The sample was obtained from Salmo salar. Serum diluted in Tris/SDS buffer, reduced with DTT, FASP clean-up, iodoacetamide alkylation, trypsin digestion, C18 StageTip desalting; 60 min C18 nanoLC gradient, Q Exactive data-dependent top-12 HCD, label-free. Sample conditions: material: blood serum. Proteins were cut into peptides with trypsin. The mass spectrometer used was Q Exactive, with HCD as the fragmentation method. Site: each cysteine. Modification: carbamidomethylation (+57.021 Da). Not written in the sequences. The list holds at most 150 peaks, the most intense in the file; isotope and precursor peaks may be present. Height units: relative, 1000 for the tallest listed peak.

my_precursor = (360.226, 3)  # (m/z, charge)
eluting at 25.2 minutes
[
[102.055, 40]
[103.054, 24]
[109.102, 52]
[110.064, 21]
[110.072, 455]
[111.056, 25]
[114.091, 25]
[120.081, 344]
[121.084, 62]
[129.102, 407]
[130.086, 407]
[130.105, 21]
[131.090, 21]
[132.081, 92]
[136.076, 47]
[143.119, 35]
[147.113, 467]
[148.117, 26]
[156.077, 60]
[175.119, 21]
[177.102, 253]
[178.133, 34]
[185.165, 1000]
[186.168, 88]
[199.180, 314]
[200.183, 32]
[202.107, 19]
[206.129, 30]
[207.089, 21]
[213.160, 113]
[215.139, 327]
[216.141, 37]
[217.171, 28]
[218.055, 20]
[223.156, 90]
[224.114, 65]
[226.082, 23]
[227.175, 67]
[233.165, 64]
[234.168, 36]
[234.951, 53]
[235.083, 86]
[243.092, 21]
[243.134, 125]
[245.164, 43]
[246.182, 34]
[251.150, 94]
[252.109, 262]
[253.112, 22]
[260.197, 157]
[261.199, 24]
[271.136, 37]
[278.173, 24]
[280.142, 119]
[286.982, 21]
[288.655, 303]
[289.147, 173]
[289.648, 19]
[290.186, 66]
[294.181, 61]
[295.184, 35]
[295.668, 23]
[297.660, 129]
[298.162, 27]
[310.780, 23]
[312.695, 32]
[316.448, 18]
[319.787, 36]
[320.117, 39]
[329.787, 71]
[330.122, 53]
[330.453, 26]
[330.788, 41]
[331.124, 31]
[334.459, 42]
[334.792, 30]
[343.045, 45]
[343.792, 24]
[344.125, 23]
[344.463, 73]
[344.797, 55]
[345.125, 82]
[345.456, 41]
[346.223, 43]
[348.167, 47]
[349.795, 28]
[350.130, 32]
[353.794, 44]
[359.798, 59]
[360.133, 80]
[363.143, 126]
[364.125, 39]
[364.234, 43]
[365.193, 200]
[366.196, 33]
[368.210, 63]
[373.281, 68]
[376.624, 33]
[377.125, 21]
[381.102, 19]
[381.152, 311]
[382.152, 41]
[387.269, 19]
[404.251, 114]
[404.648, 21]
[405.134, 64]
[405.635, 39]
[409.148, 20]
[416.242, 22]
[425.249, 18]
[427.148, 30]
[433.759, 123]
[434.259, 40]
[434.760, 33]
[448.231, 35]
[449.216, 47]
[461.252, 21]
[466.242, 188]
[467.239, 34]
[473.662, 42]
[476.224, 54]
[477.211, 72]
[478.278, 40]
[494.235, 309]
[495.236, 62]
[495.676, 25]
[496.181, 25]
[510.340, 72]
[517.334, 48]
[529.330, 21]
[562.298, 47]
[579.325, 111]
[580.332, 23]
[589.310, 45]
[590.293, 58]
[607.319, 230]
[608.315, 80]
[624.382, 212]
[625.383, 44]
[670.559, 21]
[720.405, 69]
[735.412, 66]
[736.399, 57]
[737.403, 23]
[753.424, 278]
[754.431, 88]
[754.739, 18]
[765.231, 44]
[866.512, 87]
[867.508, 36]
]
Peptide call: VILENHILK
Assignment confidence: 99%
Formula: C50H87N13O13
Calculated mass: 1077.6546 Da
Bond coverage: 7 of 8
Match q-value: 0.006
Observed mass: 1077.656 Da
Stretches of unproven order: V1-I2
Fragment assignments: 147.113 y(1) | 260.197 y(2) | 373.281 y(3) | 510.340 y(4) | 624.382 y(5) | 312.695 y(5)(2+) | 753.424 y(6) | 866.512 y(7) | 433.759 y(7)(2+) | 213.160 b(2) | 129.102 y(1)-H2O | 130.086 y(1)-NH3 | 735.412 y(6)-H2O | 736.399 y(6)-NH3 | 368.210 y(6)-H2O(2+) | 425.249 y(7)-NH3(2+) | 185.165 a(2) | 363.143 int(ENH-H2O) | 364.234 int(HIL) | 365.193 int(NHI) | 381.152 int(ENH) | 478.278 int(NHIL) | 494.235 int(LENH) | 102.055 Imm-E | 110.072 Imm-H | 130.105 y(1)-H2O M+1 | 131.090 y(1)-NH3 M+1 | 148.117 y(1) M+1 | 186.168 a(2) M+1 | 261.199 y(2) M+1 | 366.196 int(NHI) M+1 | 382.152 int(ENH) M+1 | 434.259 y(7)(2+) M+1 | 434.760 y(7)(2+) M+2 | 495.236 int(LENH) M+1 | 625.383 y(5) M+1 | 737.403 y(6)-NH3 M+1 | 754.431 y(6) M+1 | 867.508 y(7) M+1